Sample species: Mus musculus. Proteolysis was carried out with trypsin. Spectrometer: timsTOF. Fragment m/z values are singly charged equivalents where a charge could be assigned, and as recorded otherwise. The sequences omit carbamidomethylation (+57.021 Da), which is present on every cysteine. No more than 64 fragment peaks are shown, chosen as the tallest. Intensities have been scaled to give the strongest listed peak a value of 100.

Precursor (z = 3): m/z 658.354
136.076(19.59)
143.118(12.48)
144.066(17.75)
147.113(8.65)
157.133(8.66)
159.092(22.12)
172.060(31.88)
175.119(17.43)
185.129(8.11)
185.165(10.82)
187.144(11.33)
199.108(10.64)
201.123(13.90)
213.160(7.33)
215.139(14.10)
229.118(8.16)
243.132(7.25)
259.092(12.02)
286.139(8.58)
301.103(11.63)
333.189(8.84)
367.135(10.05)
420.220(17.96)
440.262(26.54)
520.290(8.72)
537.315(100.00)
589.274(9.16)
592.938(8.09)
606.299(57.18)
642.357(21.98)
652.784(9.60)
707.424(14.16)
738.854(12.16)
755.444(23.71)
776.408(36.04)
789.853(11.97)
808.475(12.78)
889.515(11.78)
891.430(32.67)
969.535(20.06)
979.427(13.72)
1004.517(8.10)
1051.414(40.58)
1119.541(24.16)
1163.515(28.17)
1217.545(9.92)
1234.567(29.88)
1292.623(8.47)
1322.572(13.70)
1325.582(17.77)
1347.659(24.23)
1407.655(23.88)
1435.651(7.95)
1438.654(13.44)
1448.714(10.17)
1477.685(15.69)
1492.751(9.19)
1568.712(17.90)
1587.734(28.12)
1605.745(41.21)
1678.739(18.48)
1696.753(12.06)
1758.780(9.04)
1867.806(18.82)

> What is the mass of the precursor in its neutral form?
In daltons, 1972.040, from (m/z − 1.00728) × 3.

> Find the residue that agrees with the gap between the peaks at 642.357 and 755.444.
The gap equals 113.087 and corresponds to leucine or isoleucine (L/I), which has a residue mass of 113.084.

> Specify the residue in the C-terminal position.
R, that is, arginine.

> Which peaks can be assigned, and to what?
175.119 (y1 +R), 333.189 (y3 +GT), 420.220 (y4 +S), 606.299 (y5 +W), 776.408 (y7 +GI), 891.430 (y8 +D), 1004.517 (y9 +I), 1119.541 (y10 +D), 642.357 (b6), 755.444 (b7 +I), 969.535 (b9 +VD), 589.274 (y5-NH3), 286.139 (internal-IDG), 159.092 (imm(W))

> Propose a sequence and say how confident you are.
KNALSQIVDIDGIWSGTR, 99%